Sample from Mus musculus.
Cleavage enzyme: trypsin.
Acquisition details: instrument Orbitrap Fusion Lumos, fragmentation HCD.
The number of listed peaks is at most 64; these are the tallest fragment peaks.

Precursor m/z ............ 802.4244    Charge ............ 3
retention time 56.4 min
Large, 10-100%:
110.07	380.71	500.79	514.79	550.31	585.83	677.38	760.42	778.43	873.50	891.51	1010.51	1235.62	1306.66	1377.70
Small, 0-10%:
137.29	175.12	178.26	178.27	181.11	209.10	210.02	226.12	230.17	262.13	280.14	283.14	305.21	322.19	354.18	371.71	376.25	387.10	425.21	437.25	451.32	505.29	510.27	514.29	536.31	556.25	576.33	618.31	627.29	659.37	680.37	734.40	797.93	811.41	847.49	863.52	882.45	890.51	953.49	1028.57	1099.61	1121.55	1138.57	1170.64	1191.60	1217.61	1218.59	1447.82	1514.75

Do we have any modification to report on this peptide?
Yes, the following: a TMTpro tag on the N-terminus.

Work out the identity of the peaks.
110.07 imm(H); 175.12 y(1); 181.11 internal HA-28; 209.10 internal HA; 226.12 internal PQ; 280.14 internal HAA; 283.14 internal PQG; 305.21 cleaved tag; 322.19 y(2); 354.18 internal APQG; 376.25 b(1); 425.21 internal PQGAA; 505.29 b(2); 510.27 y(4); 514.79 b(7)^2; 550.31 b(8)^2; 556.25 internal PQGAAM; 576.33 b(3); 585.83 b(9)^2; 618.31 y(12)^2; 659.37 b(4)-18; 677.38 b(4); 680.37 y(6); 760.42 b(5)-18; 778.43 b(5); 797.93 b(14)^2; 811.41 y(7); 863.52 a(6); 873.50 b(6)-18; 882.45 y(8); 891.51 b(6); 953.49 y(9); 1010.51 y(10); 1028.57 b(7); 1099.61 b(8); 1121.55 y(11)-17; 1138.57 y(11); 1170.64 b(9); 1217.61 y(12)-18; 1218.59 y(12)-17; 1235.62 y(12); 1306.66 y(13); 1377.70 y(14); 1514.75 y(15)

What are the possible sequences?
1) [+304.2071]-AEATTLHAAPQGAAMAVSTFR [secure]

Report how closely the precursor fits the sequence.
Computed m/z 802.4237, giving +0.8 ppm error.